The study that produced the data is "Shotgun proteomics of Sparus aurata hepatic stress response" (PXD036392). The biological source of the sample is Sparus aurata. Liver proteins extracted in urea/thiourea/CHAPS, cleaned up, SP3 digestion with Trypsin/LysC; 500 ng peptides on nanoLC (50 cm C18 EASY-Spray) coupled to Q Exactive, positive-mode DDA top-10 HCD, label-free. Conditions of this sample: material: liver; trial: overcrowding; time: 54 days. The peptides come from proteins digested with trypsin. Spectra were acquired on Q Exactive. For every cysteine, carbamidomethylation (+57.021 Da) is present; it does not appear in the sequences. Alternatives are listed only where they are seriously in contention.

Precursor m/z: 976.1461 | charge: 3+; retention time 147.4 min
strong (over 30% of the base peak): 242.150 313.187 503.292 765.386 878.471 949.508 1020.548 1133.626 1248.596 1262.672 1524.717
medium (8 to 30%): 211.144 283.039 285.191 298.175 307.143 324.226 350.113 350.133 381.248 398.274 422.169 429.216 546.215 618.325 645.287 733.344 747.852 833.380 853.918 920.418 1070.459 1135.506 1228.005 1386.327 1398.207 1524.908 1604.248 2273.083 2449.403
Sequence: SPLMSEFQSQISSNQELAAIFDSIQR, probability 99%
Modified residues: none
Calculated mass: 2925.4178 Da
Error: -0.5 ppm
Intensity explained: 57%
Bond coverage: 14 of 25
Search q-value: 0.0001
Species: Sparus aurata
Residues whose order the peaks leave open: S1-L3, S5-E6, F7-Q8, S9-Q10, S12-Q15, S23-R26
Peak labels:
* 211.144 = int(PL)
* 242.150 = int(QI)
* 298.175 = b3
* 350.133 = int(FDS)
* 429.216 = b4
* 503.292 = y4
* 618.325 = y5
* 645.287 = b6
* 765.386 = y6
* 878.471 = y7
* 920.418 = b8
* 949.508 = y8
* 1020.548 = y9
* 1133.626 = y10
* 1135.506 = b10
* 1248.596 = b11
* 1262.672 = y11